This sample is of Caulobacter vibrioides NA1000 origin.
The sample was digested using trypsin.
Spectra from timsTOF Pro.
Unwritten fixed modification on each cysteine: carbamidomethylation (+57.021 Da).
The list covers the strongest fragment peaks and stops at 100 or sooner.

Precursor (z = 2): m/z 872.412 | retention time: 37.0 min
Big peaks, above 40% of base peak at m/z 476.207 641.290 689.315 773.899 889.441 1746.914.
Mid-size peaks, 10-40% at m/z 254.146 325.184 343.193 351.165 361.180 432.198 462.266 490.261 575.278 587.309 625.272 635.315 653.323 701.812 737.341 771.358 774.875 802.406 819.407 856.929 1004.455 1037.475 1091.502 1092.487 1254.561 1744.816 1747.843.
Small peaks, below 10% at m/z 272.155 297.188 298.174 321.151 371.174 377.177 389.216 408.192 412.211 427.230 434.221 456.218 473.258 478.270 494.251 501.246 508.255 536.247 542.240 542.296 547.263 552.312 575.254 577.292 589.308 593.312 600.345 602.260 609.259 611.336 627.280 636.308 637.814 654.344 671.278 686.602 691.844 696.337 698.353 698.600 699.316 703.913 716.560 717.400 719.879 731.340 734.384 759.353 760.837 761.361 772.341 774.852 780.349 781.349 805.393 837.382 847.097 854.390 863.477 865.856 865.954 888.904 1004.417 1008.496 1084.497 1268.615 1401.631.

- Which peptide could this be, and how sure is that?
  ALSAFYSDSINVDDAR (0.99)

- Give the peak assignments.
  254.15 b_3-H2O | 325.18 b_4-H2O | 343.19 b_4 | 361.18 y_3 | 462.27 a_5 | 476.21 y_4 | 490.26 b_5 | 575.28 y_5 | 635.32 b_6-H2O | 653.32 b_6 | 689.32 y_6 | 771.36 y_14-H2O 2+ | 780.35 y_14 2+ | 802.41 y_7 | 837.38 b_8-H2O | 889.44 y_8 | 1004.46 y_9 | 1037.48 b_10-H2O | 1091.50 y_10 | 1254.56 y_11 | 1268.62 b_12 | 1401.63 y_12

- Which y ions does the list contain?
  y3, y4, y5, y6, y7, y8, y9, y10, y11, y12 and y14.

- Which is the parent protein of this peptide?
  Citrate synthase (CCNA_01983, A0A0H3C985), residues 140 to 155.